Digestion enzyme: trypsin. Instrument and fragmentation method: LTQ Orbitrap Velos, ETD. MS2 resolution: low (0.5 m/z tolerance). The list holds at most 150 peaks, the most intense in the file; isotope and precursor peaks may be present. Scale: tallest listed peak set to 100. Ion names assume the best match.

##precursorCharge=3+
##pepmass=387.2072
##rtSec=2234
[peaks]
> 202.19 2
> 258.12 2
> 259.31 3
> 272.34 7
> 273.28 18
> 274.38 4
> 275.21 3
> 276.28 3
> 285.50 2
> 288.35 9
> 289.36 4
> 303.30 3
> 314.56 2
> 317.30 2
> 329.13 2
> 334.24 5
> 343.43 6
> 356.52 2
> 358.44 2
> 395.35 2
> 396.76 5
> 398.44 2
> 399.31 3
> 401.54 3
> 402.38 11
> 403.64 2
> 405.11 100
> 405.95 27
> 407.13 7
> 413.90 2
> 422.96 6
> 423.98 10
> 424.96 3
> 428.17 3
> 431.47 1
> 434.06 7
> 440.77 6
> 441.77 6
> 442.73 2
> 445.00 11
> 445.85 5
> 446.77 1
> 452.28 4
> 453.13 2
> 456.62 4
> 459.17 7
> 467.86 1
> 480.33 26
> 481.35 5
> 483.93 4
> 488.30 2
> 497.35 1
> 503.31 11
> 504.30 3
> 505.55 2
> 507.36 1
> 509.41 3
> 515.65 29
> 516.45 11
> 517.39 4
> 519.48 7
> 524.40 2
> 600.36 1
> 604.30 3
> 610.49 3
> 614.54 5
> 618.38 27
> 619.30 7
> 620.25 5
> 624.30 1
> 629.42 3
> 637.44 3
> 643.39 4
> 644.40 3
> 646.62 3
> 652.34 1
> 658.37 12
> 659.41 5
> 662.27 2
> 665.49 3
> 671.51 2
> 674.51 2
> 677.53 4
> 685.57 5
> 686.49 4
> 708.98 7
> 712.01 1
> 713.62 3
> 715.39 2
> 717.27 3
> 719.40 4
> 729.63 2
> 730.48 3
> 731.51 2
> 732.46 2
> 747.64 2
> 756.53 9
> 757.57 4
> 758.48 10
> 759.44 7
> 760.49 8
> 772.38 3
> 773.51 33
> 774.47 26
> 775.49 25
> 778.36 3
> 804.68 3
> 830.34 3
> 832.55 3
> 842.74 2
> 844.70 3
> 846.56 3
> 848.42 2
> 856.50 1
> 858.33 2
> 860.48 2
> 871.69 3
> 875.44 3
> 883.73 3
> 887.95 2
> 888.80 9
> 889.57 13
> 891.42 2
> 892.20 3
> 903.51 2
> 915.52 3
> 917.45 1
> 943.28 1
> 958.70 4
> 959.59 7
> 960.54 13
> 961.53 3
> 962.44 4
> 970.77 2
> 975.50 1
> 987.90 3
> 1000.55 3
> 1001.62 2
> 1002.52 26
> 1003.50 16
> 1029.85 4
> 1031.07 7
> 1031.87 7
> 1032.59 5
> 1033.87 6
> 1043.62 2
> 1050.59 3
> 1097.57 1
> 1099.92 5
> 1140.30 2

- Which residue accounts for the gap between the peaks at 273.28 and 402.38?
  Gap of 129.10 observed, consistent with residue mass 129.04 for glutamate (E).

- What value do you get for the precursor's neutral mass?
  It is 1158.600 Da, since (m/z − 1.00728) × 3 gives that value.

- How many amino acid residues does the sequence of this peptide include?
  The peptide is 10 residues long.

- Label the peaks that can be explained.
  273.28,c3
402.38,c4
445.00,z7^2
480.33,z8^2
503.31,c5
515.65,z9^2
618.38,c6
658.37,z5
889.57,c8
959.59,z8
1002.52,c9

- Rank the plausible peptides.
  1. IAAETDRDIR (98%)

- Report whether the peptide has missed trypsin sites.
  The count is 1, after R7.

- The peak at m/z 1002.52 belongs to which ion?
  At m/z 1002.52: c9, corresponding to the first 9 residues (IAAETDRDI), charge 1+.